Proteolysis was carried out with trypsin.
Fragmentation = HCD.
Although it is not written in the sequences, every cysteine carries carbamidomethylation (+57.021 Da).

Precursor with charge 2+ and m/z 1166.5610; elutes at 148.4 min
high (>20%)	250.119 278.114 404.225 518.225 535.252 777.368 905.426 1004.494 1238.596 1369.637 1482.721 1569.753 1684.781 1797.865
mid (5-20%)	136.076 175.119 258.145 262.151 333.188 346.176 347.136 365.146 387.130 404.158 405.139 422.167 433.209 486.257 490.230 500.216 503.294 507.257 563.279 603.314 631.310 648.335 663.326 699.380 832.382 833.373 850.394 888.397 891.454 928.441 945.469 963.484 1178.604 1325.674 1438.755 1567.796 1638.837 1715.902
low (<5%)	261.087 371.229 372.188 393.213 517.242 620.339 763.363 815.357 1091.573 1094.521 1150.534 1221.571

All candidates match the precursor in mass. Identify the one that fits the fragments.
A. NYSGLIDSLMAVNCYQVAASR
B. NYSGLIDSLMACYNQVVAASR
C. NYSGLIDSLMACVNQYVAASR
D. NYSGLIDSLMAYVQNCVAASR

Choice D, NYSGLIDSLMAYVQNCVAASR. Match counts for b and y ions: 20 for A, 20 for B, 20 for C and 24 for D.

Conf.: 0.99
Identified fragments: Imm-Y = 136.08 | y(1) = 175.12 | a(2) = 250.12 | internal SGL = 258.15 | b(2)-NH3 = 261.09 | y(2) = 262.15 | b(2) = 278.11 | y(3) = 333.19 | b(3)-H2O = 347.14 | b(3) = 365.15 | internal SGLI = 371.23 | b(4)-H2O = 404.16 | y(4) = 404.23 | b(4)-NH3 = 405.14 | b(4) = 422.17 | y(5) = 503.29 | a(5) = 507.26 | b(5)-H2O = 517.24 | b(5)-NH3 = 518.23 | b(5) = 535.25 | a(6) = 620.34 | b(6)-NH3 = 631.31 | b(6) = 648.34 | y(6) = 663.33 | b(7) = 763.36 | y(7) = 777.37 | b(8)-H2O = 832.38 | b(8)-NH3 = 833.37 | b(8) = 850.39 | y(8)-NH3 = 888.40 | y(8) = 905.43 | b(9)-H2O = 945.47 | b(9) = 963.48 | y(9) = 1004.49 | b(10) = 1094.52 | y(10)-NH3 = 1150.53 | y(11)-NH3 = 1221.57 | y(11) = 1238.60 | y(12) = 1369.64 | y(13) = 1482.72 | y(14) = 1569.75 | y(15) = 1684.78 | y(16) = 1797.87